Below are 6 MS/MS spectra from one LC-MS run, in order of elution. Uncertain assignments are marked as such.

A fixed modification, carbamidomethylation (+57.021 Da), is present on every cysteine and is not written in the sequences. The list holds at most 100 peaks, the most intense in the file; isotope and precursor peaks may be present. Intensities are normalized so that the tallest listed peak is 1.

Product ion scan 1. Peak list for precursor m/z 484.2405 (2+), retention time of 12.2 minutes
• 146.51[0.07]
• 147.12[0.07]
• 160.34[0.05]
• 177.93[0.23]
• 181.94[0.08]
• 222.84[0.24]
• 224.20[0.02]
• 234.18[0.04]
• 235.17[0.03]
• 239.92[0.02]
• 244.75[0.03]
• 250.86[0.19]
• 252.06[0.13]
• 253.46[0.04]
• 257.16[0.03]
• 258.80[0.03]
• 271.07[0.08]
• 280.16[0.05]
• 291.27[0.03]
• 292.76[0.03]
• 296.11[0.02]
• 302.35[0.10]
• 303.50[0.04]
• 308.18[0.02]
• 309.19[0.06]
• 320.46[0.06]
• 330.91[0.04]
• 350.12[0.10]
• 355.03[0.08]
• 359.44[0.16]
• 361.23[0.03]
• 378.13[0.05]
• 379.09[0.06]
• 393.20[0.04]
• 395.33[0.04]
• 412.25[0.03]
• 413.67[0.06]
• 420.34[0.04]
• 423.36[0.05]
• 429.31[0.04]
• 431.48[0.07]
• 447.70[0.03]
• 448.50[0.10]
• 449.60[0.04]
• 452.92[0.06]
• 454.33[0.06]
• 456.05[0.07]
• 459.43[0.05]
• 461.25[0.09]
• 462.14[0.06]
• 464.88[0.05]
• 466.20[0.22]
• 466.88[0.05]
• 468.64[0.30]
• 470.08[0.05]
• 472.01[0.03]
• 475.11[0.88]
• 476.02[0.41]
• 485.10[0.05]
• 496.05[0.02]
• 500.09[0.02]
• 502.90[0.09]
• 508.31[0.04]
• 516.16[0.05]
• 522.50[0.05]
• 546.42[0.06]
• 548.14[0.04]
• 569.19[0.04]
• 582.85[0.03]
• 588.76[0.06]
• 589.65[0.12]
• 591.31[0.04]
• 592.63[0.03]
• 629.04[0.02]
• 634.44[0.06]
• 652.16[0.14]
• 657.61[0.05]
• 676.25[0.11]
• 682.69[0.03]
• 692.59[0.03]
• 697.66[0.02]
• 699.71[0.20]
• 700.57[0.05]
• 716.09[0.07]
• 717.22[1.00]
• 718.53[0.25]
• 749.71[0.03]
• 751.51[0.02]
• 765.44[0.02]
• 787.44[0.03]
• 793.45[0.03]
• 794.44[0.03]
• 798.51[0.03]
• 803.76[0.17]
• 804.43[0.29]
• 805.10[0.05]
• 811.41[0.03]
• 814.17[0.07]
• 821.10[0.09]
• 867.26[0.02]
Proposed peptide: YSQEELAK [low]
Precursor neutral mass: 966.466 Da
Peak identities:
147.12	y1
222.84	a2
250.86	b2
350.12	y6-H2O^2
359.44	y6^2
379.09	b3
475.11	precursor-H2O^2
717.22	y6
804.43	y7
821.10	b7

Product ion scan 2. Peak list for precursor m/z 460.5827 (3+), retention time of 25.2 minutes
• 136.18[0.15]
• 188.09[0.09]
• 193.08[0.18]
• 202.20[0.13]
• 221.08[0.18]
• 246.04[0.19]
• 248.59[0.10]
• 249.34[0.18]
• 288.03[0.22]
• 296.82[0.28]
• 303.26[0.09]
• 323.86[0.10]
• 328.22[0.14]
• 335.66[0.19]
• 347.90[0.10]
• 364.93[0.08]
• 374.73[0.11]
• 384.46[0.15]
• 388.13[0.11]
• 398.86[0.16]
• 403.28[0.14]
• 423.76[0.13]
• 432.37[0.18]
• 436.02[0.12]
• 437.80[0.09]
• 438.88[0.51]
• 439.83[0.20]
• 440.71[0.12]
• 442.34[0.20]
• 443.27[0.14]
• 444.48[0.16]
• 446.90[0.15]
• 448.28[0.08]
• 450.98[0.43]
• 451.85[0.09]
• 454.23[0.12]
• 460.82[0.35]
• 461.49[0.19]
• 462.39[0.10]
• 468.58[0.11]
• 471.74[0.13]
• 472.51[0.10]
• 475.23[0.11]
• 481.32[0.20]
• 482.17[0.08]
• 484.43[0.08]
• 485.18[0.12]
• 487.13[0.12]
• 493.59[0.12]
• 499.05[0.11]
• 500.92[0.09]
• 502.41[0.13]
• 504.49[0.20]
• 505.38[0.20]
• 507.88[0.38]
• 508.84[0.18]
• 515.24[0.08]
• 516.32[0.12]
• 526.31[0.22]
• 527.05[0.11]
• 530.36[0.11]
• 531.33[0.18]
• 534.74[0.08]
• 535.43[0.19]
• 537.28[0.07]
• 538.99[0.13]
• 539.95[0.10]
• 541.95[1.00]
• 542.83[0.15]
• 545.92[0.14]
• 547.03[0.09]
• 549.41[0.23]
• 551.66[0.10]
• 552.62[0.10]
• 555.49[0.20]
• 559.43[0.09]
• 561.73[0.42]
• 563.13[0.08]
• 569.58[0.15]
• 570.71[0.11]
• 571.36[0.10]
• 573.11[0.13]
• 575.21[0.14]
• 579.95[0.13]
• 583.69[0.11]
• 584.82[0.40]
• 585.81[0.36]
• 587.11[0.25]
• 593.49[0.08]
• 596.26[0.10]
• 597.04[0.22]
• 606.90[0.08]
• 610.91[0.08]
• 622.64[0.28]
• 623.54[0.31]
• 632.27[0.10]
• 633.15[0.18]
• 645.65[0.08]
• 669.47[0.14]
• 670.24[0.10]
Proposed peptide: not identified
Precursor neutral mass: 1378.726 Da

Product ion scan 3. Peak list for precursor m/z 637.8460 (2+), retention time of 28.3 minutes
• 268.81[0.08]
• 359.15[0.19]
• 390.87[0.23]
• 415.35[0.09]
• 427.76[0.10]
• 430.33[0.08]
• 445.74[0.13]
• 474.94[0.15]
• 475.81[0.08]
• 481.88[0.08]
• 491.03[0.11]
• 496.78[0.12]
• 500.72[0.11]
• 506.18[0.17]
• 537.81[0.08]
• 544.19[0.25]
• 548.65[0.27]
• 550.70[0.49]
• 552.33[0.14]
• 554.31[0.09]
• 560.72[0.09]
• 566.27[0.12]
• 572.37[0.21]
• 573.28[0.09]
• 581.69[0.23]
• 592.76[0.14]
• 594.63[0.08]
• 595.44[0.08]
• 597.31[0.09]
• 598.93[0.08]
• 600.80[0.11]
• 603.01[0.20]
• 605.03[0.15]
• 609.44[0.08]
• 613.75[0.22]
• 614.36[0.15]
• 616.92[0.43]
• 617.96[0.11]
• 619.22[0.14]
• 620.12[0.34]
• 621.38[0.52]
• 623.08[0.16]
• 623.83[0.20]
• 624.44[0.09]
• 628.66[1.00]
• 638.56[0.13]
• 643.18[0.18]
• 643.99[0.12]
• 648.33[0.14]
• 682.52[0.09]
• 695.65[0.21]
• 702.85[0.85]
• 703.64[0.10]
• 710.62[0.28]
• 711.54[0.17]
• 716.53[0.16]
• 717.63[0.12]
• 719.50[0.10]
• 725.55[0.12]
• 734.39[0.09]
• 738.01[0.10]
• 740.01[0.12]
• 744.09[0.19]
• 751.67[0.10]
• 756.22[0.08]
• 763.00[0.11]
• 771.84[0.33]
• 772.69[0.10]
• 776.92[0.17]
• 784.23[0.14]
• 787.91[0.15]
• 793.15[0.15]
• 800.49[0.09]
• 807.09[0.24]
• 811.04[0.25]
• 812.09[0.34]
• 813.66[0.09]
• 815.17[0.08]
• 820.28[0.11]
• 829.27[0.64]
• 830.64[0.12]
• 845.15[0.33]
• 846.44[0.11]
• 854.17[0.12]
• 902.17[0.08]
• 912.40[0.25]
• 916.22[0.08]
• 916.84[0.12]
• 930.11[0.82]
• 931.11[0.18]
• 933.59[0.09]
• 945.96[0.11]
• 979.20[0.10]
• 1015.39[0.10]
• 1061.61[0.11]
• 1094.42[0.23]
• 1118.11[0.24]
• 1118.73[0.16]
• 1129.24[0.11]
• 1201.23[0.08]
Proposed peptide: GVGMTGEAAAGLIK [high]
Modified residues: none | Molecular formula: C54H95N15O18S | Share of listed intensity explained: 27% | Precursor neutral mass: 1273.677 Da | Residues the ladder does not order: G1-M4, G6-E7, L12-K14
Peak identities:
445.74	b5
474.94	a6
550.70	y12-H2O^2
628.66	precursor-H2O^2
643.18	y7
702.85	b8
756.22	b9-H2O
829.27	y9
845.15	b10
902.17	b11
930.11	y10
931.11	y10+i

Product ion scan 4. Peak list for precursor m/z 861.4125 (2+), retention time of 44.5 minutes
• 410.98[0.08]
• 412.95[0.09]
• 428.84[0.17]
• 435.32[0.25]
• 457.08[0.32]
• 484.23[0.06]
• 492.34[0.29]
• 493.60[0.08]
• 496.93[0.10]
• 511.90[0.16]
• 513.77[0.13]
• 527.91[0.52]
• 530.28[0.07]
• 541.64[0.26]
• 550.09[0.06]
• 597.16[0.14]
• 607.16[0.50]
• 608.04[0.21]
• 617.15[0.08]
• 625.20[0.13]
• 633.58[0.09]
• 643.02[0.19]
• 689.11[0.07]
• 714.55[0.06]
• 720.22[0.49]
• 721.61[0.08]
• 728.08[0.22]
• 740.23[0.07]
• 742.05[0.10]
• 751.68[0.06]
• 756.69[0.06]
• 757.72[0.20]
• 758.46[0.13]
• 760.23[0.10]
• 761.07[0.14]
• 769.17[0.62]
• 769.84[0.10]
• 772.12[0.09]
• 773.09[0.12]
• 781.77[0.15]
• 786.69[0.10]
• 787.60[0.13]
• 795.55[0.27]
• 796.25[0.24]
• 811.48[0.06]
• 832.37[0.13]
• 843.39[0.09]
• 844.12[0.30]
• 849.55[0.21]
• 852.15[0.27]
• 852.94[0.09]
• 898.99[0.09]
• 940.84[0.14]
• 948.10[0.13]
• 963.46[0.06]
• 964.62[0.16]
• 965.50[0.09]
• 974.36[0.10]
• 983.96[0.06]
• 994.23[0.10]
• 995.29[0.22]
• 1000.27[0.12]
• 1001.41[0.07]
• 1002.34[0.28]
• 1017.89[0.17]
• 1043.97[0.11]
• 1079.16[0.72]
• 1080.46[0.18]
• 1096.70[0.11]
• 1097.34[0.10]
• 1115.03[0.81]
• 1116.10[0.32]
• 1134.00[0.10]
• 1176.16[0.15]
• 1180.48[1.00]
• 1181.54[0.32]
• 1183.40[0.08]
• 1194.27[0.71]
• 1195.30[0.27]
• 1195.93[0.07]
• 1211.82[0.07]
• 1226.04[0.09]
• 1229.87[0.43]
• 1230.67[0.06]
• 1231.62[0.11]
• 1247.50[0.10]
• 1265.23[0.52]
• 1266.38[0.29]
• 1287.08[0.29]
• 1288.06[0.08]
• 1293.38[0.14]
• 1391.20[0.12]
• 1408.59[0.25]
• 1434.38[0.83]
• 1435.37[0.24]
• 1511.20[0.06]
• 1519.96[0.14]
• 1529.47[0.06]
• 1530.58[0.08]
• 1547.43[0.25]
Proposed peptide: AIEDLTDDEIDGFLR [high]
Modified residues: none | Molecular formula: C74H116N18O29 | Share of listed intensity explained: 38% | Precursor neutral mass: 1720.810 Da | Residues the ladder does not order: A1-I2, D7-E9
Peak identities:
410.98	b4-H2O
428.84	b4
435.32	y3
492.34	y4
607.16	y5
608.04	y5+i
625.20	b6-H2O
643.02	b6
720.22	y6
740.23	b7-H2O
769.17	y13^2
852.15	precursor-H2O^2
1002.34	b9
1079.16	y9
1097.34	b10-H2O
1180.48	y10
1181.54	y10+i
1293.38	y11
1408.59	y12
1434.38	b13
1435.37	b13+i
1529.47	b14-H2O
1547.43	b14

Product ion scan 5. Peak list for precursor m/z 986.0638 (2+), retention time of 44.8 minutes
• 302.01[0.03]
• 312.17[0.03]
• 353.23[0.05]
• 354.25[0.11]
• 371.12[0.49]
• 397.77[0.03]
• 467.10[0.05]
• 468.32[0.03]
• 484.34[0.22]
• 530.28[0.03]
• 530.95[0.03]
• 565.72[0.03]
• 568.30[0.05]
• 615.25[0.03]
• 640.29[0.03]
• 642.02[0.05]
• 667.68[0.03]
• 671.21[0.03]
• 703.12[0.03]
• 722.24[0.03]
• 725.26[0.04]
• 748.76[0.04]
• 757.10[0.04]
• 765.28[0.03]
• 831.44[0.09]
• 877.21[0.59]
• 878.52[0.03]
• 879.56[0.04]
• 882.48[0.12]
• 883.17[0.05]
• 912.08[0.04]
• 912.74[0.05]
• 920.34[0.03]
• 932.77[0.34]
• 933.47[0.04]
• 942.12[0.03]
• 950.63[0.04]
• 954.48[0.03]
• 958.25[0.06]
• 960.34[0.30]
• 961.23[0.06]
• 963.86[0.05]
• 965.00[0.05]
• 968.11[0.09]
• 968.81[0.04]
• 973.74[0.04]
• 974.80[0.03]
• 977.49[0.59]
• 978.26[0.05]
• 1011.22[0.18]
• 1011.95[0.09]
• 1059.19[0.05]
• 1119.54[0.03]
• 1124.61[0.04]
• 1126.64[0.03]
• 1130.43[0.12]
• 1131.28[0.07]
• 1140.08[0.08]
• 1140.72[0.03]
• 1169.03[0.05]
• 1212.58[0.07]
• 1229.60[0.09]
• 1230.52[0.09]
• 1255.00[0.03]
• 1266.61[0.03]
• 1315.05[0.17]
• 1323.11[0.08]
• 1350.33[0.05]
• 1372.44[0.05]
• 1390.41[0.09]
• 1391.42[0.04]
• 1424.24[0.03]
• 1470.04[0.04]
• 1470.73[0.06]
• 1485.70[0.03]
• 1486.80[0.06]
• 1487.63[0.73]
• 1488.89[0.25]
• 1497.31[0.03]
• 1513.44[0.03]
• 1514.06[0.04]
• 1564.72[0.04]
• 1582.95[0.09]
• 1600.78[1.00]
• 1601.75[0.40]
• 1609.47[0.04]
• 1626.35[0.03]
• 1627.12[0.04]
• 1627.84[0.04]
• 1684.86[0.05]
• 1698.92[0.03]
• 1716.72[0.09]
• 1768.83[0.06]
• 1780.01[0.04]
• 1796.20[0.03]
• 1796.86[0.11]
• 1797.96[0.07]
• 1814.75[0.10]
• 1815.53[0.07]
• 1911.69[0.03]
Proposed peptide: RVDIPSYEVAVGQVIGLR [high]
Modified residues: none | Molecular formula: C88H147N25O26 | Share of listed intensity explained: 48% | Precursor neutral mass: 1970.113 Da | Residues the ladder does not order: V2-D3, S6-Y7, V9-A10, G12-L17
Peak identities:
354.25	b3-NH3
371.12	b3
467.10	b4-NH3
484.34	b4
640.29	a6
725.26	y7-NH3
831.44	b7
960.34	b8
961.23	b8+i
1011.22	y10
1130.43	b10
1131.28	b10+i
1212.58	b11-NH3
1229.60	b11
1230.52	b11+i
1390.41	y13
1391.42	y13+i
1470.73	y14-NH3
1485.70	a14
1487.63	y14
1600.78	y15
1601.75	y15+i
1768.83	a17
1796.86	b17
1814.75	y17

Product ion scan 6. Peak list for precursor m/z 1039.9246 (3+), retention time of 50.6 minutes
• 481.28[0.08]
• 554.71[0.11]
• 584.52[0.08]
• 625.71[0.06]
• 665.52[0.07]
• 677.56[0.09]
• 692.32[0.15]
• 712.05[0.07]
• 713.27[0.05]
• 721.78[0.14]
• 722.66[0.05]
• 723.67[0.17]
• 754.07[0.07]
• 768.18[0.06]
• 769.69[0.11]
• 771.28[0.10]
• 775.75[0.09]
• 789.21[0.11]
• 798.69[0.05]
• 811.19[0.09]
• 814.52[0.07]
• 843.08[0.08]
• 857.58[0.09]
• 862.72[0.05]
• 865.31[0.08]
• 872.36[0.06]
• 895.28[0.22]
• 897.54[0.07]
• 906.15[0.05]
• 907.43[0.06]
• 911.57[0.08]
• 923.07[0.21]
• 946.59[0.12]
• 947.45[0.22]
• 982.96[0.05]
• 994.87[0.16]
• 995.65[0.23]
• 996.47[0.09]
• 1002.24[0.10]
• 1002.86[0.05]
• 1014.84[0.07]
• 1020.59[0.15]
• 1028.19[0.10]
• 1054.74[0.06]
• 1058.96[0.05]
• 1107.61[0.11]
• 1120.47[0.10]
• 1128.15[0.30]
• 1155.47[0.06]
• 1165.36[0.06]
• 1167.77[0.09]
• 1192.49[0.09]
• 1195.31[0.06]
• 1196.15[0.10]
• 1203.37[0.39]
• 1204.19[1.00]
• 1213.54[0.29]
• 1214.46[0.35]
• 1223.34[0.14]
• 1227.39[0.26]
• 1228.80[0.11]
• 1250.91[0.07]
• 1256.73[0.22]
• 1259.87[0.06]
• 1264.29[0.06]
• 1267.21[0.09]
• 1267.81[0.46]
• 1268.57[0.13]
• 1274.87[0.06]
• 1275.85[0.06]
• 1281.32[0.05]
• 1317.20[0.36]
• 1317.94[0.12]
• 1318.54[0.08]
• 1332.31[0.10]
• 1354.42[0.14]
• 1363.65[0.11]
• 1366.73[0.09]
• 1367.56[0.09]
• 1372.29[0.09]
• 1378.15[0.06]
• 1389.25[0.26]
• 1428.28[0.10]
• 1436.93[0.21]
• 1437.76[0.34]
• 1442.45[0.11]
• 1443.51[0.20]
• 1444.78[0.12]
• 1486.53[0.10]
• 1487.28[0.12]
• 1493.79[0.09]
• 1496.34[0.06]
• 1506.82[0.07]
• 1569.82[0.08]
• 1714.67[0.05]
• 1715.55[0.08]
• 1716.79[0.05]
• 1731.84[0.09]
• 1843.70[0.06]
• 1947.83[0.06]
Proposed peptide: IGKSVVKPANPAILGMVNTVSHLVTSEEVK [high]
Modified residues: none | Molecular formula: C138H237N37O42S | Share of listed intensity explained: 28% | Precursor neutral mass: 3116.752 Da | Residues the ladder does not order: G2-S4, P8-L14, N18-T19, S21-H22, L23-V24, S26-E27
Peak identities:
584.52	b6
692.32	y6
721.78	y13^2
723.67	b15^2
789.21	b16^2
865.31	y16^2
995.65	b20^2
1002.24	y29^3
1107.61	b22^2
1203.37	y23^2
1213.54	b24^2
1227.39	y11
1264.29	b25^2
1267.81	y24^2
1317.20	y25^2
1366.73	y26^2
1372.29	b27^2
1436.93	b28^2
1486.53	b29^2
1493.79	y29-H2O^2

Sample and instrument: This sample is of Trichococcus patagoniensis origin. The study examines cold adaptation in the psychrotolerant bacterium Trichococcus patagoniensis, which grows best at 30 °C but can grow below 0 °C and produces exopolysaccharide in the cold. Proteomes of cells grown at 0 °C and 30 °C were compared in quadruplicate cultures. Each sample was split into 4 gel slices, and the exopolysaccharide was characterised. Experimental condition: strain: DSM 18806T; material: cells; treatment: growth at 0 °C; extract: French press lysate, in-gel tryptic digest; fraction: gel slice d. The peptides result from digestion with trypsin. Fragmentation by CID; spectra measured on LTQ Orbitrap. Fragment m/z values are accurate only to about 0.5.